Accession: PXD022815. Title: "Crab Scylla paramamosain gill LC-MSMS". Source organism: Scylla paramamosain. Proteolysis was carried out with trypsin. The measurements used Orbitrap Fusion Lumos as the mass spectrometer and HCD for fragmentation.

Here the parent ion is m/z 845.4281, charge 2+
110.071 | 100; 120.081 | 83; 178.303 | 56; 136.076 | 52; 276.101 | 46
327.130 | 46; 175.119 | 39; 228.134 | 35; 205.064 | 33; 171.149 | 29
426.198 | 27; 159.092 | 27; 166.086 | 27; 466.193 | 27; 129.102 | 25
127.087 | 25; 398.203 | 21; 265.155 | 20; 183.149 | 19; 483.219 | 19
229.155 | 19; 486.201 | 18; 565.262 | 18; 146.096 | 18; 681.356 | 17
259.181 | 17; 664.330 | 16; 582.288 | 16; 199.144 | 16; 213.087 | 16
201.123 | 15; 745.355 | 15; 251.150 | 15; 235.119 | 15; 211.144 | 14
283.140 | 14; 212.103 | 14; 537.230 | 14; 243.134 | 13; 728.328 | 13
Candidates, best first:
- GM(+15.99)ALNLEPDNVGVVVF: 60%
Precursor neutral mass: 1688.842 Da
Fragment matches:
120.081	Imm-F
276.101	b3
327.130	int PDN
205.064	b2
426.198	int PDNV
166.086	y1
265.155	y2
483.219	int PDNVG
486.201	b5-NH3
681.356	b7-CH4SO
582.288	int PDNVGV
745.355	b7
212.103	b3-CH4SO
728.328	b7-NH3